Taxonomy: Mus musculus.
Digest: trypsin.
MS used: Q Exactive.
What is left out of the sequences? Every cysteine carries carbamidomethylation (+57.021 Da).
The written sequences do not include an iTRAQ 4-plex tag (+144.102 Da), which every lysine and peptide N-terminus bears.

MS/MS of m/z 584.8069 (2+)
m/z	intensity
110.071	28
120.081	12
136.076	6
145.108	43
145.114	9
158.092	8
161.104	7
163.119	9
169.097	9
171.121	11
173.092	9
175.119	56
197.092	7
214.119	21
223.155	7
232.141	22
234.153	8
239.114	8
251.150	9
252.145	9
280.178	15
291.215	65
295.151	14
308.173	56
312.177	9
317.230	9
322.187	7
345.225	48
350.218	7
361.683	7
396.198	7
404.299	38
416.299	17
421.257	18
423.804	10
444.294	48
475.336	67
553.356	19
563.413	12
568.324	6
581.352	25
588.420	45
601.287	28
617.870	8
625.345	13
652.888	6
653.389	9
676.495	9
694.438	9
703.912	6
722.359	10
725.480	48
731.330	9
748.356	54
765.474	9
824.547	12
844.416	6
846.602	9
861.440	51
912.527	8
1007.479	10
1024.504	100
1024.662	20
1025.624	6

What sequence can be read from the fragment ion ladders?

Precursor m/z 584.8069, charge 2+, neutral mass 1167.599 Da.

y fragments, read from the C-terminus, starting with one water and one proton (19.018):
y1 175.119: +156.101 = R
y2 312.177: +137.058 = H
y ion 601.287: +289.110 = an unresolved gap
y ion 748.356: +147.069 = F
y ion 861.440: +113.084 = L/I
Last y ion to MH+: 307.17 = Y with the terminal +144.10

Reading the b ions from the N-terminus, with a proton (1.007) as the start:
b1 308.173: +307.166 = Y with the terminal +144.10
b2 421.257: +113.084 = L/I
b3 568.324: +147.067 = F
b4 625.345: +57.021 = G

b 625.345 plus y 312.177 differs from the neutral mass plus two protons by 232.09 = a gap consistent with M + T

So far the sequence reads YLFG[232.09 Da]HR, with masses in place of the unread parts. Mass does not tell L from I, so L stands for either.

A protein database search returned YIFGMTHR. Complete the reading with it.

Gap 232.09 -> MT (232.088)
Total: 1167.598 Da calculated, 1167.599 Da from the precursor.

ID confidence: 0.99
Fragment ions:
175.119: y_1
312.177: y_2
601.287: y_5
748.356: y_6
861.440: y_7
308.173: b_1
421.257: b_2
568.324: b_3
625.345: b_4
158.092: y_1-NH3
295.151: y_2-NH3
396.198: y_3-NH3
731.330: y_6-NH3
844.416: y_7-NH3
280.178: a_1
110.071: immonium H
120.081: immonium F
136.076: immonium Y
145.108: whole tag